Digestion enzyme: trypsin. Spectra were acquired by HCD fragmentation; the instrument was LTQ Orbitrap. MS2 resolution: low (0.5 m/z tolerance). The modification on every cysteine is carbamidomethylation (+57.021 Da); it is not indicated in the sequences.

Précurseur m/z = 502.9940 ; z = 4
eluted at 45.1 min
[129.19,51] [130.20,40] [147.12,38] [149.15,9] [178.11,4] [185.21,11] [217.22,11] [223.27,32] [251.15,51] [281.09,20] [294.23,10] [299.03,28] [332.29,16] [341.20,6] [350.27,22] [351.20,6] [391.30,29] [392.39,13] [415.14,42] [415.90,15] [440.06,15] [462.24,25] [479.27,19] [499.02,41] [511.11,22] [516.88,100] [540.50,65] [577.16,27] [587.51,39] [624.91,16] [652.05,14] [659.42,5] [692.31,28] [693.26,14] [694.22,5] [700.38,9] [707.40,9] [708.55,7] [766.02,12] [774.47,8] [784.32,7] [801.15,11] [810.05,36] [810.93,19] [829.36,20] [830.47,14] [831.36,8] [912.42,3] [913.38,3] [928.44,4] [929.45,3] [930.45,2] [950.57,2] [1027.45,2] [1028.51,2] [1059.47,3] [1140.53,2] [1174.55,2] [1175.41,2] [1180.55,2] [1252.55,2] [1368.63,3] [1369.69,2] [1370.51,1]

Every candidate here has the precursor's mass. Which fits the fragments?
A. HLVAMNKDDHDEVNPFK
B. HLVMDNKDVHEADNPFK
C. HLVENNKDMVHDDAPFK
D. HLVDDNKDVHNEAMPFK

The answer is C, HLVENNKDMVHDDAPFK. Matching the b and y ions to the spectrum gives 9 for A, 15 for B, 31 for C and 12 for D.

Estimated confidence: confident, 99%
Peaks accounted for: 147.12 = y1 +K | 294.23 = y2 +F | 391.30 = y3 +P | 462.24 = y4 +A | 577.16 = y5 +D | 692.31 = y6 +D | 829.36 = y7 +H | 415.14 = y7^2+ | 928.44 = y8 +V | 1059.47 = y9 +M | 1174.55 = y10 +D | 652.05 = y11^2+ +K | 766.02 = y13^2+ +NN | 624.91 = y16^3+ +LVE | 251.15 = b2 +HL | 350.27 = b3 +V | 479.27 = b4 +E | 707.40 = b6 +NN | 950.57 = b8 +KD | 1180.55 = b10 +MV | 659.42 = b11^2+ +H | 440.06 = b11^3+ | 774.47 = b13^2+ +DD | 516.88 = b13^3+ | 810.05 = b14^2+ +A | 540.50 = b14^3+ | 129.19 = y1-H2O | 332.29 = b3-H2O | 801.15 = b14-H2O^2+ | 223.27 = a2 | 351.20 = b3 M+1 | 693.26 = y6 M+1